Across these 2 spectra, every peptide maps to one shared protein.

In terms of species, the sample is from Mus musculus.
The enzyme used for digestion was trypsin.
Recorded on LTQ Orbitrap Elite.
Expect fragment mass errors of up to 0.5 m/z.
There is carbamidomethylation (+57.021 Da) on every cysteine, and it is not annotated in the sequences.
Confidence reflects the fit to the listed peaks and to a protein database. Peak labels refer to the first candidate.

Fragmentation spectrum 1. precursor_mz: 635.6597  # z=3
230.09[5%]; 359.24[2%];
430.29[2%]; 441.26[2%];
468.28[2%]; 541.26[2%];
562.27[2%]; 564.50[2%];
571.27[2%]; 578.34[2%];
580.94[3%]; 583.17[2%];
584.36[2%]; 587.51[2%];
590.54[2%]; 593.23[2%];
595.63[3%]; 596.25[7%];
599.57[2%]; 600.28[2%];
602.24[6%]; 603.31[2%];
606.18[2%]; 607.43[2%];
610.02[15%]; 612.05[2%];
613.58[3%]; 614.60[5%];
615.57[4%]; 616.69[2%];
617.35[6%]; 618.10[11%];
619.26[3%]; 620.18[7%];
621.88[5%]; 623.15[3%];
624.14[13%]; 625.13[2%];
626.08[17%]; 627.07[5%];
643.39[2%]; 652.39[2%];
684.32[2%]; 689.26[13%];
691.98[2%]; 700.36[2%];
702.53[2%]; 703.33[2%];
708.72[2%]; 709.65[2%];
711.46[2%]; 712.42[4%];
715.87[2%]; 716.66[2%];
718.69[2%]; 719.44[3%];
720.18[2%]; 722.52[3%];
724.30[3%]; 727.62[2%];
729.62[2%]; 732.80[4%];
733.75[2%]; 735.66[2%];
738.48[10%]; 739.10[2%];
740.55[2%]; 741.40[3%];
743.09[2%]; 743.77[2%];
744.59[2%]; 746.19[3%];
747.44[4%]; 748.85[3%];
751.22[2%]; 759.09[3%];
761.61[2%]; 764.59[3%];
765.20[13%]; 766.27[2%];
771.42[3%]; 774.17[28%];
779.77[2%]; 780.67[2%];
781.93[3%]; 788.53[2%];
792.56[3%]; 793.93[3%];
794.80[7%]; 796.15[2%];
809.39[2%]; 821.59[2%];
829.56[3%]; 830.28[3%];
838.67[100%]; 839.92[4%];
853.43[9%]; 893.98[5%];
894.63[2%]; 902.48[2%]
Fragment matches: 771.42: y6; 689.26: y11^2; 738.48: y12^2; 774.17: y13^2; 838.67: y14^2; 230.09: b2; 359.24: b3; 765.20: y13-18^2
Peptide: TQEAVSELIYKSDFFK
Estimated probability: 0.99
Next best: none

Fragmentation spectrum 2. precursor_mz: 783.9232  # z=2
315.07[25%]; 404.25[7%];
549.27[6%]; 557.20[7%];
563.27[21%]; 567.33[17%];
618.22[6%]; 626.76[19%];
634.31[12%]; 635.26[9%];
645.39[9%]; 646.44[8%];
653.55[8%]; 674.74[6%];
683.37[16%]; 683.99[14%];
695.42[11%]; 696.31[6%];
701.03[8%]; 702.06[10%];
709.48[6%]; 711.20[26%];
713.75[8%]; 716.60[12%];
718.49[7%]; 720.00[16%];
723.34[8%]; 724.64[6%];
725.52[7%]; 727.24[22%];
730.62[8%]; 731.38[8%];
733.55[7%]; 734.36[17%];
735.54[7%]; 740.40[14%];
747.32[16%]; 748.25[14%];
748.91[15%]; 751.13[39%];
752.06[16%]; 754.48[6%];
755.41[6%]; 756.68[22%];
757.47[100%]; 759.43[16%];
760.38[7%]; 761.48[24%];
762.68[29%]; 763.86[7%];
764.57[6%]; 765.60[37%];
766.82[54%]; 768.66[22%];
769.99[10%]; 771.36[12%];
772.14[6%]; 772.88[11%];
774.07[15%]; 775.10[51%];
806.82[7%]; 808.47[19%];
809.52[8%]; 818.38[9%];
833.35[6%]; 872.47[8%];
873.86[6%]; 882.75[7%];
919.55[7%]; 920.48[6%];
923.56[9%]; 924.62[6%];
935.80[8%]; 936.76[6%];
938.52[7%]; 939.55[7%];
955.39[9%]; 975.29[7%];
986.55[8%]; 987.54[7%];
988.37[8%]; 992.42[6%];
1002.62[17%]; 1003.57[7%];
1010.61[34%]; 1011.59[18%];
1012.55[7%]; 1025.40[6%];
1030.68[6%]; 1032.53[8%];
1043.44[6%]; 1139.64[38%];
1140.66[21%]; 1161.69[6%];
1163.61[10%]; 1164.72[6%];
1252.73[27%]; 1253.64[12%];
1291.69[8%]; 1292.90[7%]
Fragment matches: 404.25: y3; 567.33: y4; 695.42: y5; 808.47: y6; 923.56: y7; 1010.61: y8; 1139.64: y9; 1252.73: y10; 683.37: y11^2; 315.07: b3; 557.20: b5; 759.43: b7; 872.47: b8; 1163.61: b10; 1291.69: b11; 549.27: y4-18; 775.10: p-18^2; 696.31: y5 isotope; 760.38: b7 isotope; 809.52: y6 isotope; 924.62: y7 isotope; 1011.59: y8 isotope; 1140.66: y9 isotope; 1164.72: b10 isotope; 1253.64: y10 isotope
Peptide: NSLIESDLKYKEK
Estimated probability: 0.99
Next best: none

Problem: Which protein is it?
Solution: Nebulin (Neb, A0A571BF58).